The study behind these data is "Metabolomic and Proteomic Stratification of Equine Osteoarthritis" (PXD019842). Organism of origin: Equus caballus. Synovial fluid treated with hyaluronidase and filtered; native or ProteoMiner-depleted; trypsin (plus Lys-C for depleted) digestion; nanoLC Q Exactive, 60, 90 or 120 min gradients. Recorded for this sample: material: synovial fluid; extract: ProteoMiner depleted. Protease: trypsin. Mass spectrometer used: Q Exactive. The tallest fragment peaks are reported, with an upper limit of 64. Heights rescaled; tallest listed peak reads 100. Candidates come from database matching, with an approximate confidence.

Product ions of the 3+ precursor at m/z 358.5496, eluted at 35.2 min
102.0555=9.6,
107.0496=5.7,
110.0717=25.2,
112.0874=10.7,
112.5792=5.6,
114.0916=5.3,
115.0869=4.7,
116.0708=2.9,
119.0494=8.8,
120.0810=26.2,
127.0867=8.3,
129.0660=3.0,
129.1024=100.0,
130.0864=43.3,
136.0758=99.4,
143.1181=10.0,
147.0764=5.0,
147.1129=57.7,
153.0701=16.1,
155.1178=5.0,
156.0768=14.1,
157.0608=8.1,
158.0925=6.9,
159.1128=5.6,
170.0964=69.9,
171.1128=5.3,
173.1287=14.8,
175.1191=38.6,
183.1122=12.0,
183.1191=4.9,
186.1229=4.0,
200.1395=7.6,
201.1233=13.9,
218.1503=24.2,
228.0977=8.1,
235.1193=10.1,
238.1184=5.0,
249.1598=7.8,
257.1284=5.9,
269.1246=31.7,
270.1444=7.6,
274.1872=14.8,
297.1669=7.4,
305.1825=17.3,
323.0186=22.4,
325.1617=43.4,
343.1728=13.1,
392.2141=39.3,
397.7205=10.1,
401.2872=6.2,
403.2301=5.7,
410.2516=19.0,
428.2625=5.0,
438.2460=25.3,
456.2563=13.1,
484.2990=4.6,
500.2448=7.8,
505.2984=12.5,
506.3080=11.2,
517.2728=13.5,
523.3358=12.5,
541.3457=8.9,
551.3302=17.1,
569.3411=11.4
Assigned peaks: y1 = 147.11 | y2 = 218.15 | y3 = 305.18 | y4 = 392.21 | y5 = 505.30 | b2 = 343.17 | b3 = 456.26 | b4 = 569.34 | y1-H2O = 129.10 | y1-NH3 = 130.09 | y2-H2O = 200.14 | y2-NH3 = 201.12 | b2-H2O = 325.16 | b3-H2O = 438.25 | b4-H2O = 551.33 | a3 = 428.26 | a4 = 541.35 | immonium E = 102.06 | immonium R-NH3 = 112.09
Top hit: (+57.02)-ERILLSSAK 0.45; else E(+57.02)RILLSSAK 0.20
These differ only in where the modification sits.
Measured neutral mass: 1072.627 Da